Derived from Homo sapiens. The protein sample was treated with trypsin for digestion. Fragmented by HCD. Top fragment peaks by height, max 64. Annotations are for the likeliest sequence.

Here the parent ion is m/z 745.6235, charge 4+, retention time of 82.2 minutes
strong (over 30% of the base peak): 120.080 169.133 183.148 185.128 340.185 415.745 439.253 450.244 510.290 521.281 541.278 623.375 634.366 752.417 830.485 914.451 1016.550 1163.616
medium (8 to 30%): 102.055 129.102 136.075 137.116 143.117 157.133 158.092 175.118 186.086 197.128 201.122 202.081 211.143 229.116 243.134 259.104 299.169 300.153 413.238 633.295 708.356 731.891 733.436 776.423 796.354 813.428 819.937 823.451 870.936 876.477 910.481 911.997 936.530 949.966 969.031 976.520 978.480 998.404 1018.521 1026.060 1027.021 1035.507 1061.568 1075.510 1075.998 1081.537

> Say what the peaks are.
634.37 -> y(6), 521.28 -> y(5), 830.49 -> y(8), 450.24 -> y(4), 510.29 -> b(5), 623.38 -> b(6), 914.45 -> y(17)++, 415.75 -> y(8)++, 340.19 -> b(3), 752.42 -> b(7), 169.13 -> PV-CO internal, 439.25 -> b(4), 120.08 -> imm. F, 185.13 -> AI internal, 1016.55 -> y(10), 1163.62 -> y(11), 183.15 -> a(2), 136.08 -> imm. Y, 211.14 -> b(2), 978.48 -> y(19)++, 197.13 -> PV internal, 813.43 -> y(15)++, 733.44 -> y(7), 823.45 -> b(8), 731.89 -> y(14)++, 102.06 -> imm. E, 157.13 -> AI-CO internal, 870.94 -> y(16)++, 201.12 -> EV-CO internal, 949.97 -> y(18)++, 229.12 -> EV internal, 300.15 -> EVA internal, 413.24 -> LEVA internal, 175.12 -> y(1), 1075.51 -> b(21)++, 158.09 -> y(1)-NH3, 1035.51 -> y(20)++, 910.48 -> b(9), 243.13 -> LE internal, 259.10 -> SNG internal, 202.08 -> SN internal

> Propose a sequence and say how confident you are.
PLEVAIEASNGASDYGNKFGEPVLAGFAR (very high)

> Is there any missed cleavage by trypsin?
Yes, 1; the enzyme did not cut after K18.

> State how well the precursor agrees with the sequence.
m/z calculated: 745.6266. Resulting error: -4.2 ppm.